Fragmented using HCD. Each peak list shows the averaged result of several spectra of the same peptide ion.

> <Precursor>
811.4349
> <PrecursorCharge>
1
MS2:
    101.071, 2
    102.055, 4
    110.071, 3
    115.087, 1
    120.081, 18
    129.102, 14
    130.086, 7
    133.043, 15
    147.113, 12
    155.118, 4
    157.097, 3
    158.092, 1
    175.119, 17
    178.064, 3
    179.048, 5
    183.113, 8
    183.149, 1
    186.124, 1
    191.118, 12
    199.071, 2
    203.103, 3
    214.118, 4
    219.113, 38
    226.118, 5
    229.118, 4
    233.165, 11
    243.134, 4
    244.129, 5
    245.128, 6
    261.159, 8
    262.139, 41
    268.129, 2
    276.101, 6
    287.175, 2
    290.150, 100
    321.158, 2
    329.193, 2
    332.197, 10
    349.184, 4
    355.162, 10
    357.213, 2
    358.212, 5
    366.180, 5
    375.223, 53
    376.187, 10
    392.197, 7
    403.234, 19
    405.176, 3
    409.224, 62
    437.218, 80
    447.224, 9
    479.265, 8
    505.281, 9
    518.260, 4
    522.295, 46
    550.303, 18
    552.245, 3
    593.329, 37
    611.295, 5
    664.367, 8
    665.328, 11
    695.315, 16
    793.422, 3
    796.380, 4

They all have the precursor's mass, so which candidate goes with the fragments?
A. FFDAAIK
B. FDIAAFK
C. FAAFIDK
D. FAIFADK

C (FAAFIDK). Count of matched b and y ions: 4 for A, 6 for B, 11 for C and 9 for D.

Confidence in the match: high
Peak annotations: y1 at 147.113 | y2 at 262.139 | y3 at 375.223 | y4 at 522.295 | y5 at 593.329 | y6 at 664.367 | b2 at 219.113 | b3 at 290.150 | b4 at 437.218 | b5 at 550.303 | b6 at 665.328 | y1-H2O at 129.102 | y2-H2O at 244.129 | y3-H2O at 357.213 | a2 at 191.118 | a4 at 409.224 | p-H2O at 793.422 | int. ID at 229.118 | int. FI-CO at 233.165 | int. FI at 261.159 | int. AFI at 332.197 | int. FID at 376.187 | int. AAFI at 403.234 | int. AFID at 447.224 | F immonium at 120.081